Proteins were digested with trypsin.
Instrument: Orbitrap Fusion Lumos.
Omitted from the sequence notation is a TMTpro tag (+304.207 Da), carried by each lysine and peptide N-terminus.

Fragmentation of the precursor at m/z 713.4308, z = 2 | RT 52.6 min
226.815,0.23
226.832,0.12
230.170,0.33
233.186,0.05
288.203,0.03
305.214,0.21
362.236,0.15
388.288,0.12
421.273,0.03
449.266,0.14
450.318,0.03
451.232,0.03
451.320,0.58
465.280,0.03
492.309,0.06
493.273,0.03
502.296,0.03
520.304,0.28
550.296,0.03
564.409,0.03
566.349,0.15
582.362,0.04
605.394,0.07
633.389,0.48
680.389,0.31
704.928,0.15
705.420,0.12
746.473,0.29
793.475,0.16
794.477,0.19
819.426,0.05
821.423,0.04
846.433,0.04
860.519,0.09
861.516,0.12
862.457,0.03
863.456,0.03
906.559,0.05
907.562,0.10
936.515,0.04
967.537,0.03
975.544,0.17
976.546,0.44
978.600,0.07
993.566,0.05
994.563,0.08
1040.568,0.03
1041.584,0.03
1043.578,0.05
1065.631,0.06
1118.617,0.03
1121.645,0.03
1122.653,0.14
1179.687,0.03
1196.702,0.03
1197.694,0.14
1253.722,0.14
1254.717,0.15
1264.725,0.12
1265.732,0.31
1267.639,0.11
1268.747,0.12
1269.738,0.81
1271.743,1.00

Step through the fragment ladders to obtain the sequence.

A neutral mass of 1424.847 Da follows from the precursor at m/z 713.4308 with charge 2+.

The y series is read from the C-terminus and starts from water plus a proton (19.018):
y1 451.320: +432.302 = K(+304.21)
y2 566.349: +115.029 = D
y3 680.389: +114.040 = N
y4 793.475: +113.086 = L/I
y5 906.559: +113.084 = L/I
Last y ion to MH+: 519.30 = possibly N + T, or Q + S, after taking off the terminal +304.21

Here is the b series, read from the N-terminus and starting from a proton (1.007):
b1 362.236: +361.229 = G with the terminal +304.21
b2 449.266: +87.030 = S
b3 520.304: +71.038 = A
b4 633.389: +113.085 = L/I
b5 746.473: +113.084 = L/I
b6 860.519: +114.046 = N
b7 975.544: +115.025 = D
What remains between the final b ion and the whole peptide (MH+, less water)? 432.30 = K(+304.21)

Calculated mass 1424.848 Da; matched peptide GSALINDK. Caveat: nothing in these steps tells L from I.

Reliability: confident, 99%
Interpreted peaks:
- y1, 451.320
- y2, 566.349
- y3, 680.389
- y4, 793.475
- y5, 906.559
- b1, 362.236
- b2, 449.266
- b3, 520.304
- b4, 633.389
- b5, 746.473
- b6, 860.519
- b7, 975.544
- b3-H2O, 502.296
- a2, 421.273
- a3, 492.309
- a4, 605.394
- intact tag, 305.214